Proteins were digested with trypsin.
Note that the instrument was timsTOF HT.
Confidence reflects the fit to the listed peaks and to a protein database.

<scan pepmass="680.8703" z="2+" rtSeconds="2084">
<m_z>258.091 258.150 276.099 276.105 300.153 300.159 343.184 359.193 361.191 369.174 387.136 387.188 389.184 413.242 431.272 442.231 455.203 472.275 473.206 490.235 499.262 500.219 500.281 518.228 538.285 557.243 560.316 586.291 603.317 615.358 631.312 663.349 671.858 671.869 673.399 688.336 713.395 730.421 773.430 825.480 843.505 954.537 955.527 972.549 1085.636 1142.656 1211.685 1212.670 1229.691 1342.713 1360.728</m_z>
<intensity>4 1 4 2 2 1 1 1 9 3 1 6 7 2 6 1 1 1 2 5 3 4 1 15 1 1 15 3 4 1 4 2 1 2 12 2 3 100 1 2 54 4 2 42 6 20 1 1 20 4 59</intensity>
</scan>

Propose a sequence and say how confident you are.
  MSGLEIGIEAGKR, 99%

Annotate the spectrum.
730.421 y7
1360.728 parent
843.505 y8
972.549 y9
1142.656 y11
1229.691 y12
518.228 b5
560.316 y5
673.399 y6
361.191 a4
389.184 b4
1085.636 y10
387.188 int. SGLE
431.272 y4
490.235 a5
603.317 a6
631.312 b6
500.219 b5-H2O
258.091 b3-H2O
276.099 b3
954.537 y9-H2O
713.395 y7-NH3
688.336 b7
955.527 y9-NH3
413.242 int. GLEI
300.153 int. GLE
671.858 parent-H2O^2
1211.685 y12-H2O
1212.670 y12-NH3